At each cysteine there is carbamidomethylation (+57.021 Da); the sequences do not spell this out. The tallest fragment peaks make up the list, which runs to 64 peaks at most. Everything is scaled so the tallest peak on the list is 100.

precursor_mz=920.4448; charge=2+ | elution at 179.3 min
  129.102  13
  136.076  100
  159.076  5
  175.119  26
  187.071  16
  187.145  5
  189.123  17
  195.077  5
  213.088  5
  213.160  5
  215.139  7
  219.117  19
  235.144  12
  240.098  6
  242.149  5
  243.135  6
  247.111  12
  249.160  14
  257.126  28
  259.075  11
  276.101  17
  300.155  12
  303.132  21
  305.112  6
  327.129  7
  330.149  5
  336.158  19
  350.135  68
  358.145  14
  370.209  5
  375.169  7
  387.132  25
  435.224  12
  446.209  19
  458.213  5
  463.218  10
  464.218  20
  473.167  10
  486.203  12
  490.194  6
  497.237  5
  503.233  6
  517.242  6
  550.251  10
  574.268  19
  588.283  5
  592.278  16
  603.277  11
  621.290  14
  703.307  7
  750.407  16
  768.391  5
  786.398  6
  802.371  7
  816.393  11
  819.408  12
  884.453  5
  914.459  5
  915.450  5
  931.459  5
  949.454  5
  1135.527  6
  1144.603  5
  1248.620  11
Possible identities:
1) GEYLSASQLDALQQM[Oxidation]VA	0.99
Modifications: oxidation on M15; Elemental formula: C78H126N20O29S; Theoretical neutral mass: 1838.8720 Da; Precursor error: +1.6 ppm; Share of listed intensity explained: 58%; Observed mass: 1838.875 Da; Residues whose order the peaks leave open: G1-E2, S7-L9, D10-A11, V16-A17
Interpreted peaks:
- 189.12: y2
- 336.16: y3
- 464.22: y4
- 592.28: y5
- 187.07: b2
- 350.14: b3
- 463.22: b4
- 550.25: b5
- 621.29: b6
- 949.45: b9
- 1135.53: b11
- 1248.62: b12
- 446.21: y4-H2O
- 603.28: b6-H2O
- 931.46: b9-H2O
- 159.08: a2
- 435.22: a4
- 219.12: internal-M[Oxidation]V-CO
- 242.15: internal-QL
- 247.11: internal-M[Oxidation]V
- 257.13: internal-QQ
- 276.10: internal-QM[Oxidation]
- 300.16: internal-LDA
- 370.21: internal-LQQ
- 375.17: internal-QM[Oxidation]V
- 517.24: internal-LQQM[Oxidation]
- 136.08: imm. Y

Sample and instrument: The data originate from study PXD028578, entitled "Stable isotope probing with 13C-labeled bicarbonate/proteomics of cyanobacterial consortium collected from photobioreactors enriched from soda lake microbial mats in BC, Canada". The origin of the sample is Phormidium sp. OSCR. Sample details: material: cell pellet; treatment: 13C-bicarbonate (2% 13C); setting: stirred photobioreactor, 16:8 h light:dark. Protein cleavage by trypsin. Instrument: Q Exactive, HCD.